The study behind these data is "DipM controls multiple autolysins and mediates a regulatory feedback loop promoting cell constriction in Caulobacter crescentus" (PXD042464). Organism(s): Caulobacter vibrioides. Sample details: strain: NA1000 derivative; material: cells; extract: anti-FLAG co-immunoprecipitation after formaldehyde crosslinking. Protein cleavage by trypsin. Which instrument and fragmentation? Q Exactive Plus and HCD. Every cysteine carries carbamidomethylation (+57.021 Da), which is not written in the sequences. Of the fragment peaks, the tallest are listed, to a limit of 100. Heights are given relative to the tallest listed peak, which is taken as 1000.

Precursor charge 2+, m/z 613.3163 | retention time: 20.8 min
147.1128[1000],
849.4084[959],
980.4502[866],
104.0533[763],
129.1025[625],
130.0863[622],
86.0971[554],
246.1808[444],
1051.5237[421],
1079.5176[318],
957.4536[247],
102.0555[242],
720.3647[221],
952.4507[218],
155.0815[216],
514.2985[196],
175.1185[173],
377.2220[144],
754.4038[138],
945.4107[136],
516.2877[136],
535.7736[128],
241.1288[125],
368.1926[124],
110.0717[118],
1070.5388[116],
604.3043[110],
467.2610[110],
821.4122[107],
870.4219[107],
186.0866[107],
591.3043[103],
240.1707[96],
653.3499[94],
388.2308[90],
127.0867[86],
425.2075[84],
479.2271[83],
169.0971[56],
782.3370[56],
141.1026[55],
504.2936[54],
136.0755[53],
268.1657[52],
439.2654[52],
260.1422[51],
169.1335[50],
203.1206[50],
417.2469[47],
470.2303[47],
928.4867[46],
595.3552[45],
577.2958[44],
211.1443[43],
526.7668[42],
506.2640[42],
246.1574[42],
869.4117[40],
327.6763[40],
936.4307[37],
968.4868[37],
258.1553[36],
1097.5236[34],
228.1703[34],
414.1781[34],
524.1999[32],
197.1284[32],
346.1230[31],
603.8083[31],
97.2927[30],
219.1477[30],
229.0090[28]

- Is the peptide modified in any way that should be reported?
  No, none.

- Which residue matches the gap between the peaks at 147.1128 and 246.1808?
  The two peaks differ by 99.0680; this matches valine (V), residue mass 99.0684.

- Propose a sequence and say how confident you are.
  {"TRFVSEEMVK": "99%"}

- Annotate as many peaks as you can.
  147.1128 y1
246.1808 y2
377.2220 y3
506.2640 y4
821.4122 y7
258.1553 b2
504.2936 b4
720.3647 b6
849.4084 b7
425.2075 b7^2
980.4502 b8
1079.5176 b9
129.1025 y1-H2O
130.0863 y1-NH3
228.1703 y2-H2O
241.1288 b2-NH3
952.4507 a8
1051.5237 a9
604.3043 prec-H2O^2
346.1230 int SEE
102.0555 Imm-E
104.0533 Imm-M

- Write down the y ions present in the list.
  y1, y2, y3, y4 and y7.

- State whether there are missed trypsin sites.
  Count: 1. Location: after R2.

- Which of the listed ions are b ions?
  b2, b4, b6, b7, b8 and b9.

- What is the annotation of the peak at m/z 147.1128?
  You are looking at y1 at m/z 147.1128, which corresponds to the last residue (K), charge 1+.